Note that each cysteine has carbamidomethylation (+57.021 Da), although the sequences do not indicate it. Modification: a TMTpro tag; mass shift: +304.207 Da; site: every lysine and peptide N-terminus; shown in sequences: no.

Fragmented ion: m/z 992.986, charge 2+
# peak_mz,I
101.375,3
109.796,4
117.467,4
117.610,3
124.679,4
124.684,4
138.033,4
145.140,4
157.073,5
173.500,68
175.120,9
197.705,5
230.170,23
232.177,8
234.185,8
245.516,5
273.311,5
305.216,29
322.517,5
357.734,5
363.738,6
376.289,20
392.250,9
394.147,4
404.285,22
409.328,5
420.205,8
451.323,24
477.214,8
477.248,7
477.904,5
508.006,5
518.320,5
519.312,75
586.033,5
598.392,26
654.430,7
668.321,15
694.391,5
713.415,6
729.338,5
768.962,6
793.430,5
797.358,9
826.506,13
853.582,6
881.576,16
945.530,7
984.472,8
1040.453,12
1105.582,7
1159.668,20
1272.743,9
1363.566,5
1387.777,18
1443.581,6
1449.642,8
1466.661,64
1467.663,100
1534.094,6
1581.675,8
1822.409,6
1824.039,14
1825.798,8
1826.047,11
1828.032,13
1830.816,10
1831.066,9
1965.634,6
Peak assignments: [(175.120, "y1 +R"), (420.205, "y3 +MN"), (668.321, "y5 +TF"), (797.358, "y6 +E"), (1040.453, "y8 +NE"), (1466.661, "y12"), (1581.675, "y13 +D"), (404.285, "b1 +V"), (519.312, "b2 +D"), (945.530, "b6"), (1449.642, "y12-NH3"), (376.289, "a1"), (984.472, "p-NH3^2+"), (305.216, "whole tag"), (1467.663, "y12 iso1")]
Assignment: VDPTVENEETFMNR 0.99
PTMs: only the fixed ones
Calculated mass: 1983.9532 Da
Matched intensity: 44%
Taxon: Mus musculus
Order taken from the database: P3-E6, N7-E8, T10-F11, M12-N13
Probable co-eluting peptide: SGKYDLDFK (2+, m/z 993.08): y1 451.323, y2 598.392, y3 713.415, y4 826.506, b3 881.576, b5 1159.668, b6 1272.743, b7 1387.777

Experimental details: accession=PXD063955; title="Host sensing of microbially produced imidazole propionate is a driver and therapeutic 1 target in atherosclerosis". organism=Mus musculus. The digest was prepared with trypsin. Acquisition details: instrument Orbitrap Fusion, fragmentation HCD.